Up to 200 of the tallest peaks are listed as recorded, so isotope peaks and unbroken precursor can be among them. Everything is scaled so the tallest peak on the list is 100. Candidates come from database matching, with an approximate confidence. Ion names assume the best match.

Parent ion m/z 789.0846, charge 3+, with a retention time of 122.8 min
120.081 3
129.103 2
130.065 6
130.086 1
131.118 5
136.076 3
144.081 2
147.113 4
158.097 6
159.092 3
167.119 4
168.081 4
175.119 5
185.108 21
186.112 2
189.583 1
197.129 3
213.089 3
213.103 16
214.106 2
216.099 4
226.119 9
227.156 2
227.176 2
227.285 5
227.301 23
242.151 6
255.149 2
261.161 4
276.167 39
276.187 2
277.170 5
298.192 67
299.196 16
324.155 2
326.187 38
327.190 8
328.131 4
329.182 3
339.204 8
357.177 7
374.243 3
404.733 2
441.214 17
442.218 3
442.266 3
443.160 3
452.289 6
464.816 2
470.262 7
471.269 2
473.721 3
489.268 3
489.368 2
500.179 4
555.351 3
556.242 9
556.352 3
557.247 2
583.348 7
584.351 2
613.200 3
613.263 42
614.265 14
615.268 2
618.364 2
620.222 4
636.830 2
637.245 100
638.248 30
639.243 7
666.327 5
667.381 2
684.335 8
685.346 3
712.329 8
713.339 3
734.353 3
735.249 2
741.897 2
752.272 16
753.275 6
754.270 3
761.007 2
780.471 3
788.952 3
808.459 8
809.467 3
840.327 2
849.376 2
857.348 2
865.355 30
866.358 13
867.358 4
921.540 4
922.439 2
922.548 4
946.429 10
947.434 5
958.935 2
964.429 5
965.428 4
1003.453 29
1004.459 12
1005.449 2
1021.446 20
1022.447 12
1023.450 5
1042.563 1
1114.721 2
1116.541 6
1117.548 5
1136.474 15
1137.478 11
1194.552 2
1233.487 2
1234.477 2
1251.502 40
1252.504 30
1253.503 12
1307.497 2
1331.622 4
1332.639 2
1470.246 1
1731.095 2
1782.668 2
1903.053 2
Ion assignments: 147.113 -> y1 +K, 374.243 -> y3 +NL, 489.268 -> y4 +D, 734.353 -> y6 +NM, 849.376 -> y7 +D, 946.429 -> y8 +P, 473.721 -> y8^2, 1003.453 -> y9 +G, 1116.541 -> y10 +L, 1331.622 -> y12 +SQ, 242.151 -> b2 +LQ, 357.177 -> b3 +D, 470.262 -> b4 +I, 583.348 -> b5 +L, 808.459 -> b7 +PQ, 921.540 -> b8 +I, 129.103 -> y1-18, 130.086 -> y1-17, 329.182 -> a3, 442.266 -> a4, 555.351 -> a5, 471.269 -> b4 iso1, 584.351 -> b5 iso1, 809.467 -> b7 iso1, 922.548 -> b8 iso1, 947.434 -> y8 iso1, 1004.459 -> y9 iso1, 1117.548 -> y10 iso1
Call: LQDILPQIISQLGPDNMDNLK
Match probability: 90%
Not ruled out: nothing close
Elemental formula: C103H173N27O34S; Precursor mass error: -1.7 ppm; Share of listed intensity explained: 15%; Bond coverage: 15 of 20; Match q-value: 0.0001; Precursor neutral mass: 2364.232 Da; Order not fixed by the main ion series: L1-Q2, P6-Q7, S10-Q11, N16-M17, N19-L20

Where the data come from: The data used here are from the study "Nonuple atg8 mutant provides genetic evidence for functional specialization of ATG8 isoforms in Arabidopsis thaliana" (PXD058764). This one is from Arabidopsis thaliana. Sample conditions: strain: Col-0; material: seedlings, 7-day-old; extract: streptavidin pull-down of biotinylated proteins, on-bead trypsin digest. Proteolysis was carried out with trypsin. MS2 spectra: HCD, acquired on Orbitrap Exploris 480.